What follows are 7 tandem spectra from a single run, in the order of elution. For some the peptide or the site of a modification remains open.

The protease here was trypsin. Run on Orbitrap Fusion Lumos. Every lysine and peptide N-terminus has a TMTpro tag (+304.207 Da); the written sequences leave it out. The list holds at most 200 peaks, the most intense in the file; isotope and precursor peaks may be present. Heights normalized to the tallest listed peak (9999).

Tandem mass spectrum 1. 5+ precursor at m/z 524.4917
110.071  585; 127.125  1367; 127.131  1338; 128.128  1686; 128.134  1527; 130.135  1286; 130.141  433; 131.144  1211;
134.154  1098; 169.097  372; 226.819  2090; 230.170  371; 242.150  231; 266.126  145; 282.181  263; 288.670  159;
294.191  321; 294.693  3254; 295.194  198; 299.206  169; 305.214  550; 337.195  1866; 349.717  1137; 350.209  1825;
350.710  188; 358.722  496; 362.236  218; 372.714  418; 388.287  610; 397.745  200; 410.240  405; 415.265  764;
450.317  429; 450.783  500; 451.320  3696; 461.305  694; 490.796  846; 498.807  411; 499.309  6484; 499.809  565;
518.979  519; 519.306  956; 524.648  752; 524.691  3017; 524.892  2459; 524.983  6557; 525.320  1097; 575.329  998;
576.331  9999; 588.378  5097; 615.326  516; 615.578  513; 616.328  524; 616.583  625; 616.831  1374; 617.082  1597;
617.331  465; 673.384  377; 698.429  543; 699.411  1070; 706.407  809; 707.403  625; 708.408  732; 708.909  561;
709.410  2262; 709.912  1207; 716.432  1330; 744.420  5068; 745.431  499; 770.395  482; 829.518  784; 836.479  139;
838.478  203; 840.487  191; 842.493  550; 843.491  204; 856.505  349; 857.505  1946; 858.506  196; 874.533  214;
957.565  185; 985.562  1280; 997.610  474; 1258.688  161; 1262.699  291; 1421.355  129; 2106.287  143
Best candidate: AEAPAPAESTPTPTATAAPQK with an M+3 precursor
Chance of being right: 60%
Other possibilities: none of these (prob. 40%)
Precursor neutral mass: 2617.422 Da (M+3 peak)
Ions assigned: 127.125 = reporter | 127.131 = reporter | 128.128 = reporter | 128.134 = reporter | 130.135 = reporter | 130.141 = reporter | 131.144 = reporter | 134.154 = reporter | 305.214 = tag ion | 451.320 = y1 | 576.331 = b3 | 673.384 = b4 | 744.420 = b5

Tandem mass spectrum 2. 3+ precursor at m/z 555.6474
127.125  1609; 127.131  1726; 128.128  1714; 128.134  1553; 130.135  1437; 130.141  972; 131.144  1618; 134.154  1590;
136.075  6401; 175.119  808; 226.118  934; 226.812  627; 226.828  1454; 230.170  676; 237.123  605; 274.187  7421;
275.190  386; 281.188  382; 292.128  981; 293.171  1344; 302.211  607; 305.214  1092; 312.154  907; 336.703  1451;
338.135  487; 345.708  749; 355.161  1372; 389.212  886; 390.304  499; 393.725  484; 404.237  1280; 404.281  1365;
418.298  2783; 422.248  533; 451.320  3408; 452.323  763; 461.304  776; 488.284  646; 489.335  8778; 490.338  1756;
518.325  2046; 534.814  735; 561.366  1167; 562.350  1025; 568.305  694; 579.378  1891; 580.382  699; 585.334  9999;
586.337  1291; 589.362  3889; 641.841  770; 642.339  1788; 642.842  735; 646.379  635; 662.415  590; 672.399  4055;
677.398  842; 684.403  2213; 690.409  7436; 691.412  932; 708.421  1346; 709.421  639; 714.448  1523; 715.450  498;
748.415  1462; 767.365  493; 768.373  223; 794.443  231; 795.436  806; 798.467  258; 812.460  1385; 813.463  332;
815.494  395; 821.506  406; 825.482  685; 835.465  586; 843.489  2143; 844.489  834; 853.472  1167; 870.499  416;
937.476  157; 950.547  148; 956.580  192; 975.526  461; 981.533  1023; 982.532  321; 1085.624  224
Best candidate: VGGATYQVPVDVR
Chance of being right: 99%
Elemental formula: C68[13C]7H122N18[15N]2O22; Monoisotopic mass: 1663.9218 Da; Intensity explained: 60%; Protein's organism: Bdellovibrio bacteriovorus; Precursor neutral mass: 1663.920 Da
Ions assigned: 127.125 = reporter | 127.131 = reporter | 128.128 = reporter | 128.134 = reporter | 130.135 = reporter | 130.141 = reporter | 131.144 = reporter | 134.154 = reporter | 136.075 = Imm-Y | 175.119 = y1 | 274.187 = y2 | 275.190 = y2 M+1 | 292.128 = internal YQ | 293.171 = y5++ | 305.214 = tag ion | 312.154 = internal PVD | 389.212 = y3 | 404.281 = b1 | 461.304 = b2 | 488.284 = y4 | 518.325 = b3 | 561.366 = a4 | 568.305 = y5-NH3 | 585.334 = y5 | 586.337 = y5 M+1 | 589.362 = b4 | 662.415 = a5 | 672.399 = b5-H2O | 684.403 = y6 | 690.409 = b5 | 691.412 = b5 M+1 | 794.443 = y7-H2O | 795.436 = y7-NH3 | 812.460 = y7 | 813.463 = y7 M+1 | 825.482 = a6 | 835.465 = b6-H2O | 853.472 = b6 | 975.526 = y8 | 981.533 = b7 | 982.532 = b7 M+1

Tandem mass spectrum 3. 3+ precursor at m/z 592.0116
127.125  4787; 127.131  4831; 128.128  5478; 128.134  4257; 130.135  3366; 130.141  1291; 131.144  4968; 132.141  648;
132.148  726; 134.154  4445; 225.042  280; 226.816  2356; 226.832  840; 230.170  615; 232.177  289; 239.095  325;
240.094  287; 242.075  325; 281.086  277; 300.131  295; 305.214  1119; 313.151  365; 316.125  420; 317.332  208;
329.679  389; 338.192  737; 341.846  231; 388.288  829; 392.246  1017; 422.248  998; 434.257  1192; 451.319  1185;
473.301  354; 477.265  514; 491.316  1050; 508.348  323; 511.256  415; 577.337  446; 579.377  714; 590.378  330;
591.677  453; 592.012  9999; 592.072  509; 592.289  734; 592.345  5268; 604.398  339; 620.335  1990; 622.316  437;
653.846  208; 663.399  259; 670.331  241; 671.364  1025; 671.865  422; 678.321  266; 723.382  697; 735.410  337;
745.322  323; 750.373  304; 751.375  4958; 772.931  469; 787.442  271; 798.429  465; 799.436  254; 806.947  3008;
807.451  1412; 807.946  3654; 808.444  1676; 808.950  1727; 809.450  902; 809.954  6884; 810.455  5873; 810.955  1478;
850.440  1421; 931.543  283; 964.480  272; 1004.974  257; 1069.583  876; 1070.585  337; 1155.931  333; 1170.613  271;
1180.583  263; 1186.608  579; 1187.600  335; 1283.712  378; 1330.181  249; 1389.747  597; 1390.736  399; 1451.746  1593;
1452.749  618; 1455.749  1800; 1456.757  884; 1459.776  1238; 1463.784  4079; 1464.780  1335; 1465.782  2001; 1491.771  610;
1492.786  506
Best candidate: SVITPEIEQK with a sodium ion in place of a proton (+21.982 Da); the site is not settled
Chance of being right: 40%
Other possibilities: none of these (prob. 60%)
Precursor neutral mass: 1773.013 Da
Ions assigned: 127.125 = reporter | 127.131 = reporter | 128.128 = reporter | 128.134 = reporter | 130.135 = reporter | 130.141 = reporter | 131.144 = reporter | 132.141 = reporter | 132.148 = reporter | 134.154 = reporter | 305.214 = tag ion | 392.246 = b1 | 422.248 = y4++ | 451.319 = y1 | 473.301 = b2-H2O | 491.316 = b2 | 579.377 = y2 | 592.012 = precursor+++ | 592.345 = precursor+++ M+1 | 604.398 = b3 | 931.543 = b6 | 1069.583 = y6 | 1070.585 = y6 M+1 | 1283.712 = y8

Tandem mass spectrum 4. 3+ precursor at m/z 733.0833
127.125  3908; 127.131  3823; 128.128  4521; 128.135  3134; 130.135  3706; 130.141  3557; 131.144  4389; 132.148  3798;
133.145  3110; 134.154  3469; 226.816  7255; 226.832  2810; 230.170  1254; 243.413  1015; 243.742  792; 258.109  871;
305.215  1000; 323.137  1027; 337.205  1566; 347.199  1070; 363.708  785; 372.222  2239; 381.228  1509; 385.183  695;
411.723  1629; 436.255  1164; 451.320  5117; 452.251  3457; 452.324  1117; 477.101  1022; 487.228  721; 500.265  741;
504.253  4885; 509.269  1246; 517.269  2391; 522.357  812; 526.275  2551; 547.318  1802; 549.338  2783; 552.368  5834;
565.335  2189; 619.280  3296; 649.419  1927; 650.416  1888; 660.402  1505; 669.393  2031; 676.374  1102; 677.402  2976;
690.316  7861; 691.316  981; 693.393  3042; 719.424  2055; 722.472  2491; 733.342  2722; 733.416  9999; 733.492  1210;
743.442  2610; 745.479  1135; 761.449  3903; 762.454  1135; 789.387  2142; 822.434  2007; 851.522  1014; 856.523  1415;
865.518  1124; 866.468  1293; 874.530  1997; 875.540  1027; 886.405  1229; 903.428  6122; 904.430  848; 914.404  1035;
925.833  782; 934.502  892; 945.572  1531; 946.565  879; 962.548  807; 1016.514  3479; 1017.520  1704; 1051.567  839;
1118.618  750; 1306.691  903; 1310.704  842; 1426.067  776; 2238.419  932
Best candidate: GANLTLATN(deam)GQEGLTK
Chance of being right: 85%
Other possibilities: none of these (prob. 15%)
Elemental formula: C82[13C]14H163N21[15N]4O32; Monoisotopic mass: 2196.2247 Da; Intensity explained: 38%; Protein's organism: Bdellovibrio bacteriovorus; Precursor neutral mass: 2196.228 Da
Ions assigned: 127.125 = reporter | 127.131 = reporter | 128.128 = reporter | 128.135 = reporter | 130.135 = reporter | 130.141 = reporter | 131.144 = reporter | 132.148 = reporter | 133.145 = reporter | 134.154 = reporter | 305.215 = tag ion | 451.320 = y1 | 452.324 = y1 M+1 | 547.318 = b3 | 552.368 = y2 | 660.402 = b4 | 722.472 = y4 | 743.442 = b5-H2O | 761.449 = b5 | 762.454 = b5 M+1 | 851.522 = y5 | 856.523 = b6-H2O | 874.530 = b6 | 875.540 = b6 M+1 | 945.572 = b7 | 962.548 = y6-NH3 | 1306.691 = y10-NH3

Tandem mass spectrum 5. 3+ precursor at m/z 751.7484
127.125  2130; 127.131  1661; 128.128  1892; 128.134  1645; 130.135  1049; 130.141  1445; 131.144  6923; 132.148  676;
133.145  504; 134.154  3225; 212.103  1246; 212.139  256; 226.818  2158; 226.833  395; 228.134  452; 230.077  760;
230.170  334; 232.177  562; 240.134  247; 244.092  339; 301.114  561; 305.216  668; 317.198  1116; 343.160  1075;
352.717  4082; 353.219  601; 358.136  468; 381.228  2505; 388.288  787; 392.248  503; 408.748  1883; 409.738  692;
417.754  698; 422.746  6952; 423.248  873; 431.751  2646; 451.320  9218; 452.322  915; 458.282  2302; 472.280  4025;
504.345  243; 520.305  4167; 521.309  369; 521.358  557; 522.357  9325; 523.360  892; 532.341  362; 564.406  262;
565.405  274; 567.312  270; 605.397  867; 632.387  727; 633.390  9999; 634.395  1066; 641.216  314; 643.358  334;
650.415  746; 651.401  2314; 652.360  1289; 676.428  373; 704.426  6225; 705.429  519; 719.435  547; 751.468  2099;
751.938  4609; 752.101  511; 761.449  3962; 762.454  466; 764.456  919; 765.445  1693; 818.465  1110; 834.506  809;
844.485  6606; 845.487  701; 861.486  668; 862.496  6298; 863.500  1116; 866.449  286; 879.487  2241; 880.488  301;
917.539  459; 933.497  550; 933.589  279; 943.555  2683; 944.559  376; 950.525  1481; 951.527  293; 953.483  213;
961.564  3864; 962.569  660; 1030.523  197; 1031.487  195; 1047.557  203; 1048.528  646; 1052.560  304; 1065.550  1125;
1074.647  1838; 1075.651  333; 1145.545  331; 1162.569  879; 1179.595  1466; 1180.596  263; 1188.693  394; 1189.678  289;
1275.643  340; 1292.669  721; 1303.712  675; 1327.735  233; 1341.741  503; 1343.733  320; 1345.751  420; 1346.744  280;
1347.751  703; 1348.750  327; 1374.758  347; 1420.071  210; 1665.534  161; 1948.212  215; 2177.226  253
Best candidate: SGALAGTVLNDANNQ(deam)AK
Chance of being right: 55%
Other possibilities: SGALAGTVLNDANN(deam)QAK (prob. 40%)
Precursor neutral mass: 2252.223 Da
Ions assigned (best match): 127.125 = reporter | 127.131 = reporter | 128.128 = reporter | 128.134 = reporter | 130.135 = reporter | 130.141 = reporter | 131.144 = reporter | 132.148 = reporter | 133.145 = reporter | 134.154 = reporter | 228.134 = internal LN | 230.077 = internal ND | 244.092 = internal NQ(deam) | 301.114 = internal NDA | 305.216 = tag ion | 343.160 = internal LND | 358.136 = internal NNQ(deam) | 392.248 = b1 | 451.320 = y1 | 452.322 = y1 M+1 | 504.345 = y2-H2O | 520.305 = b3 | 521.309 = b3 M+1 | 522.357 = y2 | 523.360 = y2 M+1 | 605.397 = a4 | 633.390 = b4 | 634.395 = b4 M+1 | 651.401 = y3 | 676.428 = a5 | 704.426 = b5 | 705.429 = b5 M+1 | 761.449 = b6 | 762.454 = b6 M+1 | 765.445 = y4 | 834.506 = a7 | 844.485 = b7-H2O | 845.487 = b7-H2O M+1 | 862.496 = b7 | 863.500 = b7 M+1 | 879.487 = y5 | 880.488 = y5 M+1 | 933.497 = y6-NH3 | 943.555 = b8-H2O | 944.559 = b8-H2O M+1 | 950.525 = y6 | 951.527 = y6 M+1 | 961.564 = b8 | 962.569 = b8 M+1 | 1048.528 = y7-NH3 | 1065.550 = y7 | 1074.647 = b9 | 1075.651 = b9 M+1 | 1162.569 = y8-NH3 | 1179.595 = y8 | 1180.596 = y8 M+1 | 1188.693 = b10 | 1275.643 = y9-NH3 | 1292.669 = y9 | 1303.712 = b11 | 1374.758 = b12

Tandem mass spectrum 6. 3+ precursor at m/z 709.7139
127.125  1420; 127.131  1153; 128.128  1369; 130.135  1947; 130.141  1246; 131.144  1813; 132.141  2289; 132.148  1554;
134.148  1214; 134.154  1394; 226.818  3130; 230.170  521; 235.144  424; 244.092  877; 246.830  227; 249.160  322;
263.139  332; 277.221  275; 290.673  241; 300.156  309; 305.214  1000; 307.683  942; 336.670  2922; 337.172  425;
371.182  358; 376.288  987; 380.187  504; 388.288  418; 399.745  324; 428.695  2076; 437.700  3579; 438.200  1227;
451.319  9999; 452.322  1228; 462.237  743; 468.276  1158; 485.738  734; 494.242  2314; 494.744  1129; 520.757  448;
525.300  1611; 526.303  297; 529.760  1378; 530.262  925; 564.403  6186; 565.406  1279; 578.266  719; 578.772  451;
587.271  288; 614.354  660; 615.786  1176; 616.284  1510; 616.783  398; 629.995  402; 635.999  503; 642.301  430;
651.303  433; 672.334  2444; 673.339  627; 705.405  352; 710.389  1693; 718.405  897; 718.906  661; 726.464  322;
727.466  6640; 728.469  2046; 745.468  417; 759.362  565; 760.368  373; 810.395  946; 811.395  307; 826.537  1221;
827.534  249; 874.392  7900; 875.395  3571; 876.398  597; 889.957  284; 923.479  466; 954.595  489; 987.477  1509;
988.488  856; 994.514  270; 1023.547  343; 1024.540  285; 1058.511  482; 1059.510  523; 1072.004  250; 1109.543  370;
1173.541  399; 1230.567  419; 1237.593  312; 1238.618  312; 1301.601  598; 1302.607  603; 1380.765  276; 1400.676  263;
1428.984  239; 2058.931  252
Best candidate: YGM(ox)SDLAN(deam)GAVYIK
Chance of being right: 99%
Elemental formula: C83[13C]14H153N17[15N]4O29S; Monoisotopic mass: 2126.1215 Da; Intensity explained: 65%; Protein's organism: Bdellovibrio bacteriovorus; Precursor neutral mass: 2126.120 Da
Ions assigned: 127.125 = reporter | 127.131 = reporter | 128.128 = reporter | 130.135 = reporter | 130.141 = reporter | 131.144 = reporter | 132.141 = reporter | 132.148 = reporter | 134.148 = reporter | 134.154 = reporter | 235.144 = internal VY-CO | 244.092 = internal AN(deam)G | 263.139 = internal VY | 300.156 = internal DLA | 305.214 = tag ion | 451.319 = y1 | 452.322 = y1 M+1 | 468.276 = b1 | 525.300 = b2 | 526.303 = b2 M+1 | 564.403 = y2 | 565.406 = y2 M+1 | 672.334 = b3 | 673.339 = b3 M+1 | 727.466 = y3 | 728.469 = y3 M+1 | 759.362 = b4 | 760.368 = b4 M+1 | 810.395 = b5-CH4SO | 811.395 = b5-CH4SO M+1 | 826.537 = y4 | 827.534 = y4 M+1 | 874.392 = b5 | 875.395 = b5 M+1 | 876.398 = b5 M+2 | 923.479 = b6-CH4SO | 954.595 = y6 | 987.477 = b6 | 988.488 = b6 M+1 | 994.514 = b7-CH4SO | 1058.511 = b7 | 1059.510 = b7 M+1 | 1109.543 = b8-CH4SO | 1173.541 = b8 | 1230.567 = b9 | 1237.593 = b10-CH4SO | 1301.601 = b10 | 1302.607 = b10 M+1 | 1400.676 = b11

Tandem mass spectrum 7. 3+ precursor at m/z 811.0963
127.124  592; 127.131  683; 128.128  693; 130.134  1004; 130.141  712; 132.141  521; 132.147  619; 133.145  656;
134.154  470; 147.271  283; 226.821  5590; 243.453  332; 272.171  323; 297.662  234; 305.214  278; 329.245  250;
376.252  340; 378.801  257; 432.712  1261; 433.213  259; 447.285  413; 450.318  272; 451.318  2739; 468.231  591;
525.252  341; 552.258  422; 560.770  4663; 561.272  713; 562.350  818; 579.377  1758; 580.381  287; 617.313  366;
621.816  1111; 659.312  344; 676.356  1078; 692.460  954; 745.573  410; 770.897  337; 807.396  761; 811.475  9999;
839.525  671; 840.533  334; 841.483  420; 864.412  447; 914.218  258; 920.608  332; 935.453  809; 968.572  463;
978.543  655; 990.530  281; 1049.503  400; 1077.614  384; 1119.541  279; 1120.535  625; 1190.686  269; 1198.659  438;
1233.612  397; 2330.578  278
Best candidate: AANN(deam)MGANALTEEFLQK
Chance of being right: 40%
Other possibilities: AAN(deam)NMGANALTEEFLQK (prob. 30%); AAN(deam)NMGANAITEEFLQK (prob. 30%)
Precursor neutral mass: 2430.267 Da
Ions assigned (best match): 127.124 = reporter | 127.131 = reporter | 128.128 = reporter | 130.134 = reporter | 130.141 = reporter | 132.141 = reporter | 132.147 = reporter | 133.145 = reporter | 134.154 = reporter | 305.214 = tag ion | 376.252 = b1 | 447.285 = b2 | 451.318 = y1 | 562.350 = y2-NH3 | 579.377 = y2 | 580.381 = y2 M+1 | 676.356 = b4 | 692.460 = y3 | 807.396 = b5 | 839.525 = y4 | 840.533 = y4 M+1 | 864.412 = b6 | 935.453 = b7 | 968.572 = y5 | 1049.503 = b8 | 1120.535 = b9 | 1198.659 = y7 | 1233.612 = b10